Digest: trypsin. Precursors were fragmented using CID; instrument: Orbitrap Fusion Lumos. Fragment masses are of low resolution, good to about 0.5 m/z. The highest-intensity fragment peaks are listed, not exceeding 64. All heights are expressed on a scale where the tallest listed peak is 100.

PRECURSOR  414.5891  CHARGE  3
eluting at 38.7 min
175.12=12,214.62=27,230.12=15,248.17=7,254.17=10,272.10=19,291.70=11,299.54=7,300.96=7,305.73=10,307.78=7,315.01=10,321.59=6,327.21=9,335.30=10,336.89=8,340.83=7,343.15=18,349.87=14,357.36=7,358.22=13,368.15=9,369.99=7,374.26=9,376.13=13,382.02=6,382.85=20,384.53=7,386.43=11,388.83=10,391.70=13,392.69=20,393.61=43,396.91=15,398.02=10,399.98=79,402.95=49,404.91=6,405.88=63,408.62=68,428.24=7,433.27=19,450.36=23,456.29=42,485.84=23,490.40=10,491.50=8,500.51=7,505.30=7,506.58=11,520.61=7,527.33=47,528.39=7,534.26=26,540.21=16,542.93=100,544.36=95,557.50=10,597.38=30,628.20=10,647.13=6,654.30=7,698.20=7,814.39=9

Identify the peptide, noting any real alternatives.
(tmt)-LIATGERPR (near certain)

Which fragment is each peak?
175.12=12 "y1",214.62=27 "y3^2",230.12=15 "unassigned",248.17=7 "unassigned",254.17=10 "y2-H2O",272.10=19 "y2",291.70=11 "unassigned",299.54=7 "unassigned",300.96=7 "unassigned",305.73=10 "b4-H2O^2",307.78=7 "y5^2",315.01=10 "unassigned",321.59=6 "unassigned",327.21=9 "unassigned",335.30=10 "unassigned",336.89=8 "unassigned",340.83=7 "unassigned",343.15=18 "b1 or b5^2",349.87=14 "unassigned",357.36=7 "unassigned",358.22=13 "y6^2",368.15=9 "unassigned",369.99=7 "unassigned",374.26=9 "unassigned",376.13=13 "unassigned",382.02=6 "unassigned",382.85=20 "unassigned",384.53=7 "unassigned",386.43=11 "unassigned",388.83=10 "unassigned",391.70=13 "unassigned",392.69=20 "unassigned",393.61=43 "y7^2",396.91=15 "unassigned",398.02=10 "unassigned",399.98=79 "unassigned",402.95=49 "unassigned",404.91=6 "unassigned",405.88=63 "unassigned",408.62=68 "p-H2O^3",428.24=7 "unassigned",433.27=19 "unassigned",450.36=23 "y8^2",456.29=42 "b2",485.84=23 "b7^2",490.40=10 "unassigned",491.50=8 "unassigned",500.51=7 "unassigned",505.30=7 "unassigned",506.58=11 "unassigned",520.61=7 "unassigned",527.33=47 "b3",528.39=7 "b3 iso1",534.26=26 "b8^2",540.21=16 "unassigned",542.93=100 "unassigned",544.36=95 "unassigned",557.50=10 "unassigned",597.38=30 "unassigned",628.20=10 "b4",647.13=6 "unassigned",654.30=7 "unassigned",698.20=7 "unassigned",814.39=9 "b6"

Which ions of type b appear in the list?
b2, b3, b4, b6, b7 and b8.